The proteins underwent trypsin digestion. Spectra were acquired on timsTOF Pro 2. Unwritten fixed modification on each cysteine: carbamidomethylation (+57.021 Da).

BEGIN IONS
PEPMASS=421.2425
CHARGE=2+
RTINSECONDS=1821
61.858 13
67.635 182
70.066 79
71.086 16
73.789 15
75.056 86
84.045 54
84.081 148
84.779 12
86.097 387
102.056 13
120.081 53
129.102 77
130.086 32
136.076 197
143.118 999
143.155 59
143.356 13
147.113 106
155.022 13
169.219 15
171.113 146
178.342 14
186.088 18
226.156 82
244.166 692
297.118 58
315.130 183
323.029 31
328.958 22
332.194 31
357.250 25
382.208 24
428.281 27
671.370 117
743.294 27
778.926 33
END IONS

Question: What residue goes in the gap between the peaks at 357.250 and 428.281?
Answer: The spacing comes out at 71.031. That corresponds to alanine (A), residue mass 71.037.

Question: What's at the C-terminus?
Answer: It is lysine (K).

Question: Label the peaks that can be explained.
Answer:
143.118  a2
244.166  y2
86.097  immonium L/I
315.130  int ENA
84.081  immonium K-NH3
171.113  b2
671.370  y6
147.113  y1
226.156  y2-H2O
70.066  immonium P
129.102  y1-H2O
297.118  int ENA-H2O
84.045  immonium E-H2O
130.086  y1-NH3
428.281  y4
357.250  y3
186.088  int NA
102.056  immonium E

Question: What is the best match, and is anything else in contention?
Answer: GIENAIPK
Certainty: very high, 99%